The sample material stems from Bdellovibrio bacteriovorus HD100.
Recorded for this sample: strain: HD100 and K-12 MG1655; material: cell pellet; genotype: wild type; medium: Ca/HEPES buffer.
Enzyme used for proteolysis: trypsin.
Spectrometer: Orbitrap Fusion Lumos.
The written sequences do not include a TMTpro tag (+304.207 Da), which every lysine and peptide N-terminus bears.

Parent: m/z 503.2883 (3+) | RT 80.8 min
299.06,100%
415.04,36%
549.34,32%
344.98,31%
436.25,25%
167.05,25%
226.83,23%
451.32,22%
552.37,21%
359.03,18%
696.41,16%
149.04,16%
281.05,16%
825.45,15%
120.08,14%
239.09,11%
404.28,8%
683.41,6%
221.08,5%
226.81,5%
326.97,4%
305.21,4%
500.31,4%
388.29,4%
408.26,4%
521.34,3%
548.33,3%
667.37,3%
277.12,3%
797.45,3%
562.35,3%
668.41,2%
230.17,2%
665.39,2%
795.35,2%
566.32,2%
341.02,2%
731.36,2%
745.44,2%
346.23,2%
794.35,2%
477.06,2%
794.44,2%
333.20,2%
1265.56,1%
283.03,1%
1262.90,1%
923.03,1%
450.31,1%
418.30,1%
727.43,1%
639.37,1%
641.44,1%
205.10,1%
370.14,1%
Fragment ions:
ion	m/z
y1	451.32
y2	552.37
y3	683.41
b1	436.25
b2	549.34
b3	696.41
b4	825.45
y3-H2O	665.39
y3-H2O++	333.20
y4-H2O	794.44
a1	408.26
a2	521.34
a3	668.41
a4	797.45
imm F	120.08
cleaved tag	305.21
Potential peptides: {"MIFEMTK": "99%"}
Error: -0.3 ppm
Bond coverage: 6 of 6
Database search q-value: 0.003
From protein: Uncharacterized protein (Bd2680, Q6MJT8)
Protein positions: 976-982
Taxon: Bdellovibrio bacteriovorus
Neutral mass: 1506.843 Da
Stretches of unproven order: none